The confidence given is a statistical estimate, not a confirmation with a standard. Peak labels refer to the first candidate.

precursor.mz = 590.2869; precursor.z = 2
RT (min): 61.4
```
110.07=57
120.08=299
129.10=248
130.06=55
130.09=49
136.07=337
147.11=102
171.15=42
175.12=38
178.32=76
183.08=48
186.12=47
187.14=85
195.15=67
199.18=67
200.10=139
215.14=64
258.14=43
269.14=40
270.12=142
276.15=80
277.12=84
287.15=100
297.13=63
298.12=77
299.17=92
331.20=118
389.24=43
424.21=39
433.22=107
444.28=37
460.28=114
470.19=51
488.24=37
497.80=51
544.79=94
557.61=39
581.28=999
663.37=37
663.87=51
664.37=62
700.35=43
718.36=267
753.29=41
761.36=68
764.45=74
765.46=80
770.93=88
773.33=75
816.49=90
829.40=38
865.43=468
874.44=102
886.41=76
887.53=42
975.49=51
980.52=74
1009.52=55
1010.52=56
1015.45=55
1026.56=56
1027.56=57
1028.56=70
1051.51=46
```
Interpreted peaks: y1 (147.11), y2 (276.15), y3 (389.24), y4 (460.28), y6 (718.36), y7 (865.43), y7 2+ (433.22), y8 (1051.51), y1-H2O (129.10), y1-NH3 (130.09), y2-H2O (258.14), y6-H2O (700.35), y7-H2O 2+ (424.21), b2-H2O (297.13), b2-NH3 (298.12), b6-H2O (773.33), b7-H2O (886.41), b8-H2O (1015.45), a2 (287.15), p-H2O 2+ (581.28), internal-FE (277.12), F immonium (120.08)
Top candidate: QWFEEALEK
Posterior probability: 99%
Other candidates: none close
Chemical formula: C55H78N12O17 | Calculated monoisotopic mass: 1178.5608 Da | Precursor error: -1.3 ppm | Matched intensity: 54% | Bond coverage: 7 of 8 | Residues whose order the peaks leave open: none

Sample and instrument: Species in the dataset: Yarrowia lipolytica and Rhodotorula toruloides. The sample: strain: IFO0880; material: cells; method: label-free data-dependent acquisition, Orbitrap Fusion Lumos. Enzyme used for proteolysis: trypsin. Method used for fragmentation: HCD.